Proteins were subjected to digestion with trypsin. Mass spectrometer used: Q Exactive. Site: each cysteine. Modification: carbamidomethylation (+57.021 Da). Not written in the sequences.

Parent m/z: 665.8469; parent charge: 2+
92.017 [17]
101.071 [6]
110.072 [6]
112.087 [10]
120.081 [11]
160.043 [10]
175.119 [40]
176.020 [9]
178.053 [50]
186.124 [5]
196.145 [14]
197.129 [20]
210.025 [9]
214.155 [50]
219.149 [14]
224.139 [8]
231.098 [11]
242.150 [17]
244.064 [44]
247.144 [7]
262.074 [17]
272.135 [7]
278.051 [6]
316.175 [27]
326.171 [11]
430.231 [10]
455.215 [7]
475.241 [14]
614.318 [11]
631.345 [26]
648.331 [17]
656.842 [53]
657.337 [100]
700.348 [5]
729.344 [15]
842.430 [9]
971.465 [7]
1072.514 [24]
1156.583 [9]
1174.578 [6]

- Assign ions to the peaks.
  175.119,y1+ +R
475.241,y3+ +WN
631.345,y4+ +R
430.231,y6++ +ID
242.150,b2+ +QI
700.348,b6+
1156.583,b9+ +RWN
272.135,y2-NH3+
614.318,y4-NH3+
729.344,y5-NH3+
842.430,y6-NH3+
971.465,y7-NH3+
1072.514,y8-NH3+
224.139,b2-H2O+
326.171,b3-NH3+
455.215,b4-NH3+
101.071,a1+
214.155,a2+
656.842,prec-H2O++
657.337,prec-NH3++
231.098,internal TE
112.087,imm R-NH3

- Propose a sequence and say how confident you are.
  QITEIDRWNR
P(correct): 99%

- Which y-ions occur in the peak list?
  y1, y3, y4 and y6.

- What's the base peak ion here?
  m/z 657.337 = prec-NH3++; the whole peptide after loss of ammonia.

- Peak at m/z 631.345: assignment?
  m/z: 631.345 | Ion: y4+ | Description: the last 4 residues (RWNR), charge 1+